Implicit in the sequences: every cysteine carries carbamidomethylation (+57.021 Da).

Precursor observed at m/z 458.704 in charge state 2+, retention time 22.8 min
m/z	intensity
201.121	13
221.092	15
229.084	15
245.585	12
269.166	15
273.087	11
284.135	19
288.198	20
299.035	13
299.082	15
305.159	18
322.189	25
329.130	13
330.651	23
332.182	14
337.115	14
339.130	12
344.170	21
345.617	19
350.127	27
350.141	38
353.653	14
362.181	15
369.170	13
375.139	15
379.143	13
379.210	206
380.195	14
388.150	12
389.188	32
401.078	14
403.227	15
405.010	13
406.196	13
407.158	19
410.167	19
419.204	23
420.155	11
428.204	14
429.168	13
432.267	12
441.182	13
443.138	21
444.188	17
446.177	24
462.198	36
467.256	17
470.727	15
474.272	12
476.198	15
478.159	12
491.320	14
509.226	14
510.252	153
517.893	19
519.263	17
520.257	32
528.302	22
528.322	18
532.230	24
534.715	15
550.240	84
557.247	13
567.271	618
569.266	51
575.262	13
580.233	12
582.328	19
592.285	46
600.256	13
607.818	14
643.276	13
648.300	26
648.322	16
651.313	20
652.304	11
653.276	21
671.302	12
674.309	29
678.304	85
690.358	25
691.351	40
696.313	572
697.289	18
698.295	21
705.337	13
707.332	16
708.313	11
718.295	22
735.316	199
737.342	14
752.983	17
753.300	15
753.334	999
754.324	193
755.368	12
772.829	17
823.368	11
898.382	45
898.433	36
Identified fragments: 221.092: b(2) | 284.135: y(5)++ | 305.159: y(2)-NH3 | 322.189: y(2) | 350.141: b(3) | 362.181: y(3)-NH3 | 379.210: y(3) | 407.158: b(4) | 510.252: y(4) | 550.240: y(5)-NH3 | 567.271: y(5) | 678.304: y(6)-H2O | 696.313: y(6) | 735.316: y(7)-H2O | 753.334: y(7)
ID: YGEGMGFR (confidence 0.99)
Chemical formula: C40H57N11O12S; Explained intensity: 64%; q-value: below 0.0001; Source protein: PKHD-type hydroxylase CC_0027 (CC_0027, Q9AC39); Protein positions: 87-94; Neutral mass: 915.393 Da

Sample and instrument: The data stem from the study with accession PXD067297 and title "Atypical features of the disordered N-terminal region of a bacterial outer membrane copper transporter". Species of origin: Caulobacter vibrioides NA1000. Experimental condition: strain: NA1000; medium: PYE. Digested with trypsin. Mass spectrometer: timsTOF Pro.